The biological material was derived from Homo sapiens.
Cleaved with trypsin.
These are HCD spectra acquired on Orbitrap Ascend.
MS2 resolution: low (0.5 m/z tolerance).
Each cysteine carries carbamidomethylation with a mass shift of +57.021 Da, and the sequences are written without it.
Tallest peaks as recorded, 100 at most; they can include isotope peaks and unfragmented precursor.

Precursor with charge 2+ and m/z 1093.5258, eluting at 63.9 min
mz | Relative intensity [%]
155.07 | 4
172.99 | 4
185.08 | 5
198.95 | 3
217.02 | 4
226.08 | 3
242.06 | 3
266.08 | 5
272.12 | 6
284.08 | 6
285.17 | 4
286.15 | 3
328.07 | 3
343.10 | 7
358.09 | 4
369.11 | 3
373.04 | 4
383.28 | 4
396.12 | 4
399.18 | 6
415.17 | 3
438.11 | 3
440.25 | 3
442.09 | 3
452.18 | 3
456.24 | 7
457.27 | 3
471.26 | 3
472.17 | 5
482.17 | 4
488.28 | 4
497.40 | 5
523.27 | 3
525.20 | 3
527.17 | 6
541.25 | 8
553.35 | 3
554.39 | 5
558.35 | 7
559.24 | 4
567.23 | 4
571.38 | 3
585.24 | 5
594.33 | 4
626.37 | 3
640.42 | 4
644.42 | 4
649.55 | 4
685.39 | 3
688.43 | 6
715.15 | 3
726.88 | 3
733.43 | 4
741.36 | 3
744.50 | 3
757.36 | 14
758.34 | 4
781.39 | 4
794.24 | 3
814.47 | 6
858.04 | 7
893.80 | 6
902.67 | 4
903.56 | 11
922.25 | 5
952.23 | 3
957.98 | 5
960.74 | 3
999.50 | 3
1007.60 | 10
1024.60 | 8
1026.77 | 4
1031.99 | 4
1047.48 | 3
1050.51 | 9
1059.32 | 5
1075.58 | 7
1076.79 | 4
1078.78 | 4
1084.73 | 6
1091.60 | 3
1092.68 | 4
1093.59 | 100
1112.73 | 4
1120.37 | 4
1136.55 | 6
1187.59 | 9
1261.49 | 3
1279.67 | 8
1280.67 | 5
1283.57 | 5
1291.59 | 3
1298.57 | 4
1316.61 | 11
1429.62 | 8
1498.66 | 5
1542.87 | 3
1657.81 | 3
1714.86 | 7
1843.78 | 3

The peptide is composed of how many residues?
It has 20 residues.

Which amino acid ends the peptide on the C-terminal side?
Lysine (K)

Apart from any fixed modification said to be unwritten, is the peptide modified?
Yes, report a heavy SILAC label on K20.

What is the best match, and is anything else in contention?
GDVAEGDLIEHFSQFGTVEK(+8.01) (prob. 99%)

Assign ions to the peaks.
284.08: y2, 383.28: y3, 541.25: y5, 688.43: y6, 903.56: y8, 1050.51: y9, 1187.59: y10, 594.33: y10++, 1316.61: y11, 1429.62: y12, 1542.87: y13, 1657.81: y14, 1714.86: y15, 858.04: y15++, 1843.78: y16, 957.98: y17++, 1007.60: y18++, 172.99: b2, 272.12: b3, 343.10: b4, 472.17: b5, 757.36: b8, 999.50: b10, 1136.55: b11, 1283.57: b12, 1498.66: b14, 523.27: y5-H2O, 626.37: b7-H2O, 1084.73: p-H2O++, 758.34: b8 M+1

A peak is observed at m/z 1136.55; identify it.
The ion b11 accounts for m/z 1136.55: the first 11 residues (GDVAEGDLIEH), charge 1+.